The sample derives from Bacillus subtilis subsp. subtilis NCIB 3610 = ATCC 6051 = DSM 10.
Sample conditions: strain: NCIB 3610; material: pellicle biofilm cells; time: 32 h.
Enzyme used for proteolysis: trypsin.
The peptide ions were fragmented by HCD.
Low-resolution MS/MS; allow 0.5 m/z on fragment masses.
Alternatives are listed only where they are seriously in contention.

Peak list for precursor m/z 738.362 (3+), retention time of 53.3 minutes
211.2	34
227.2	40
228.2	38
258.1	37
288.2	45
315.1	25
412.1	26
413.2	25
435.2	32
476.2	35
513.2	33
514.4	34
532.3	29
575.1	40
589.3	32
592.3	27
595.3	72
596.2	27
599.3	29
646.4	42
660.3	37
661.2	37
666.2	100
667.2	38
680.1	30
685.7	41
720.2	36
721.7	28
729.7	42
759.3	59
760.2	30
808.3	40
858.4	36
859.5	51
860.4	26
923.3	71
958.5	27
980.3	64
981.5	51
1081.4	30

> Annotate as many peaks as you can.
y2 (288.2), y3 (435.2), y4 (595.3), y5 (666.2), y7 (808.3), y8 (923.3), y9 (980.3), y10 (1081.4), b4 (315.1), b6 (592.3), y10-H2O++ (532.3), b5-NH3 (412.1), y4 M+1 (596.2), y5 M+1 (667.2), y9 M+1 (981.5)

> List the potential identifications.
* GVASNYLAELNTGDAAAC[Carbamidomethyl]FIR (99%)